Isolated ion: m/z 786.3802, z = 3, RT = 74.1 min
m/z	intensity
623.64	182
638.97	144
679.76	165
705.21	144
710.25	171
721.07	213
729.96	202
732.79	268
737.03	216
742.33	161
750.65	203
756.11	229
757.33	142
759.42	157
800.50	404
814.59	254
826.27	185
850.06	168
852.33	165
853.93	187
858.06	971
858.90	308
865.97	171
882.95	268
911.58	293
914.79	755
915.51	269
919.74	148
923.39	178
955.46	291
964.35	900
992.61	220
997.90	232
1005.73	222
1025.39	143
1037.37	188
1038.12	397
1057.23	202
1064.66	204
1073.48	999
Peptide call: LVAM[Oxidation]VLDAATRYNGM[Oxidation]DETAQR
ID confidence: fairly confident, 90%
Calculated monoisotopic mass: 2356.1151 Da; Precursor mass error: +1.5 ppm; Bond coverage: 8 of 20; Precursor neutral mass: 2356.119 Da; Residues the ladder does not order: L1-V2, A3-M4, A8-Y12, G14-T18, A19-R21
Fragment matches: 800.50 y(14) 2+, 858.06 y(15) 2+, 914.79 y(16) 2+, 923.39 y(8), 964.35 y(17) 2+, 992.61 b(18) 2+, 1037.37 y(9), 1073.48 y(19) 2+

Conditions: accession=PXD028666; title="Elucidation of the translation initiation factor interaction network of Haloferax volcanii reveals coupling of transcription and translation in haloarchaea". The biological material was derived from Haloferax volcanii. The sample: material: cytoplasmic extract, nickel affinity eluate; extract: His6-tag co-affinity isolation, tryptic digest. Protease for the digest: trypsin. Data were collected with CID fragmentation on LTQ Orbitrap Velos. MS2 resolution: low (0.5 m/z tolerance).